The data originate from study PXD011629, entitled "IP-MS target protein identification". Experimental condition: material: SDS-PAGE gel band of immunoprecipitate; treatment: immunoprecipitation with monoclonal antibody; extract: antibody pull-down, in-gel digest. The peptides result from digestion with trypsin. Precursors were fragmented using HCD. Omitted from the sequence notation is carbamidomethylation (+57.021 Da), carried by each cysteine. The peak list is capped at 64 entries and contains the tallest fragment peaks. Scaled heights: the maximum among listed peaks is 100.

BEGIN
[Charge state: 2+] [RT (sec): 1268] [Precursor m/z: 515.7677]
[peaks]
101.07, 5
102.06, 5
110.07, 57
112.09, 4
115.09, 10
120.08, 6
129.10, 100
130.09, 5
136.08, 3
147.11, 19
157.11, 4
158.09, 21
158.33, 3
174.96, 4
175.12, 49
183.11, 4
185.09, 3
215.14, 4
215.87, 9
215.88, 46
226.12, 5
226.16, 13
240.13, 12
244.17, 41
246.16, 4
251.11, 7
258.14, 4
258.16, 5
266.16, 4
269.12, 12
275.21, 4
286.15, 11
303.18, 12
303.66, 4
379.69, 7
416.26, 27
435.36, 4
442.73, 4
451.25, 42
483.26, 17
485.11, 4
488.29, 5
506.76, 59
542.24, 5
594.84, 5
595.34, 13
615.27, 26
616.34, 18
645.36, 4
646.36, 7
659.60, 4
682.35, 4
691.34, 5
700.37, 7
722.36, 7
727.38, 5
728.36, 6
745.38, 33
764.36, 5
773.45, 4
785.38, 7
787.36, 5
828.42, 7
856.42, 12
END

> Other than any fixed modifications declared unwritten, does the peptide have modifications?
No, nothing to report.

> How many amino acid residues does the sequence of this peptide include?
9 residues.

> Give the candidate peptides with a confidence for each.
EREAELGAR
P(correct): 99%

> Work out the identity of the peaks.
102.06 [a1] | 112.09 [Imm-R-NH3] | 157.11 [y1-H2O] | 158.09 [y1-NH3] | 175.12 [y1] | 246.16 [y2] | 258.16 [a2] | 269.12 [b2-NH3] | 286.15 [b2] | 303.18 [y3] | 416.26 [y4] | 442.73 [y8-NH3²⁺] | 451.25 [y8²⁺] | 506.76 [precursor-H2O²⁺] | 615.27 [b5] | 616.34 [y6] | 700.37 [a6] | 727.38 [y7-H2O] | 728.36 [b6] | 745.38 [y7] | 785.38 [b7] | 828.42 [a8] | 856.42 [b8]

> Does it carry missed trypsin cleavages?
1, C-terminal to R2.

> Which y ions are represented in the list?
y1, y2, y3, y4, y6, y7 and y8.

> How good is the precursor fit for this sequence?
Error in ppm: +0.5 (calculated m/z 515.7674).

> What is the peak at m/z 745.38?
The ion y7 accounts for m/z 745.38: the last 7 residues (EAELGAR), charge 1+.